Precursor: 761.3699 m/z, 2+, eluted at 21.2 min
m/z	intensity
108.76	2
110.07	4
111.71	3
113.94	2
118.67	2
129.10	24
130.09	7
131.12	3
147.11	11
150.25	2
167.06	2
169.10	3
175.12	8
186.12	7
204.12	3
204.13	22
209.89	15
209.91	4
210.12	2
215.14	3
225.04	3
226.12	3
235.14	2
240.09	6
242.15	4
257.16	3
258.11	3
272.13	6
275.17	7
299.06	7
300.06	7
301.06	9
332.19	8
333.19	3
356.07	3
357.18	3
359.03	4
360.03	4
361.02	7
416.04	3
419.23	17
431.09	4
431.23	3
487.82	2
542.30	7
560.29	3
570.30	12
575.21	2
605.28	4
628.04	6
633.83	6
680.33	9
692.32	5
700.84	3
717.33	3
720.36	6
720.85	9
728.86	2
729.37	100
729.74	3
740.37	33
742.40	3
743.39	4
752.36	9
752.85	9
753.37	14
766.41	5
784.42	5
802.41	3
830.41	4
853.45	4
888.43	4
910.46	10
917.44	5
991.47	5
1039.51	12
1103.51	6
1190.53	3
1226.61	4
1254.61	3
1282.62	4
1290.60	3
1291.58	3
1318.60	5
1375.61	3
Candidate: RDQAVM(+15.99)ISGESGAGK (confident, 99%)
Modified residues: oxidation on M6
Elemental formula: C60H104N20O24S
Theoretical neutral mass: 1520.7253 Da
Error: -0.0 ppm
Explained intensity: 53%
Cleavages seen: 10 of 14
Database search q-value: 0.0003
Protein: Unconventional myosin-Ic (Myo1c, Q9WTI7)
Location: 132-146
Protein's organism: Mus musculus
Precursor neutral mass: 1520.725 Da
Peak assignments:
- 129.10: y1-H2O
- 130.09: y1-NH3
- 147.11: y1
- 186.12: y2-H2O
- 204.13: y2
- 257.16: y3-H2O
- 272.13: b2
- 275.17: y3
- 332.19: y4
- 419.23: y5
- 431.23: internal AVM(+15.99)I
- 542.30: a5
- 570.30: b5
- 605.28: y7
- 692.32: y8
- 717.33: b6
- 729.37: precursor-CH4SO++
- 752.36: precursor-H2O++
- 752.85: precursor-NH3++
- 830.41: b7
- 853.45: b8-CH4SO
- 888.43: y10-CH4SO
- 917.44: b8
- 1039.51: b10-CH4SO
- 1103.51: b10
- 1190.53: b11
- 1290.60: a13
- 1318.60: b13
- 1375.61: b14

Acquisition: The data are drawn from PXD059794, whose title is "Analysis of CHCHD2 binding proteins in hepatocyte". Sample: Mus musculus. Conditions of this sample: material: primary hepatocytes; genotype: overexpression of human CHCHD2 (adenovirus); extract: co-immunoprecipitation eluate. The proteins had been digested by trypsin. Measured on Q Exactive HF.